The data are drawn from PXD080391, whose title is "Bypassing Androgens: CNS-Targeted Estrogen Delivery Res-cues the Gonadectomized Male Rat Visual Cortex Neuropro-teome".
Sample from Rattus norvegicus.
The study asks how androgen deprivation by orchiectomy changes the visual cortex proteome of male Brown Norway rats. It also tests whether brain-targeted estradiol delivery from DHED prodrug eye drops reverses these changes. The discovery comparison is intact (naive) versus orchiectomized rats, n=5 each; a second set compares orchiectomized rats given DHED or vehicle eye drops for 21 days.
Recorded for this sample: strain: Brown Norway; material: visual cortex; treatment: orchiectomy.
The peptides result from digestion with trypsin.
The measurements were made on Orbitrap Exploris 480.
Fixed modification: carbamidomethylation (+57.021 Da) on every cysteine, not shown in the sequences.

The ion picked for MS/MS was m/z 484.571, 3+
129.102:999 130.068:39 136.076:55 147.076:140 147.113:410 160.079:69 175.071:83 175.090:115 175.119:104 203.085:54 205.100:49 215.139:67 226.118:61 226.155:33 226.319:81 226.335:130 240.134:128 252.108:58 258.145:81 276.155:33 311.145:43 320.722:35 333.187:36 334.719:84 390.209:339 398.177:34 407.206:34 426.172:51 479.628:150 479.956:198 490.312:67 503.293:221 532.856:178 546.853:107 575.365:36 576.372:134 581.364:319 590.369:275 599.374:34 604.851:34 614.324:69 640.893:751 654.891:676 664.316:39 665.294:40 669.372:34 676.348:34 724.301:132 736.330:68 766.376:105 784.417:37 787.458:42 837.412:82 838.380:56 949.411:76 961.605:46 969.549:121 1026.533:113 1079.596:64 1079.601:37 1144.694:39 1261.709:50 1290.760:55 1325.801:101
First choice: SSGGHPGSGPQLGTGR, 90%
Chemical formula: C58H94N22O22 | Bonds covered: 7 of 15 | Source protein: PDZ domain-containing protein GIPC1 (Gipc1, Q9Z254) | Species: Rattus norvegicus | Measured neutral mass: 1450.691 Da
Matched peaks: a2 = 147.076, b2 = 175.071, y1 = 175.119, y3 = 333.187, y4 = 390.209, a5 = 398.177, b5 = 426.172, y5 = 503.293, y6-NH3 = 614.324, b9 = 724.301, b11 = 949.411, y11 = 1026.533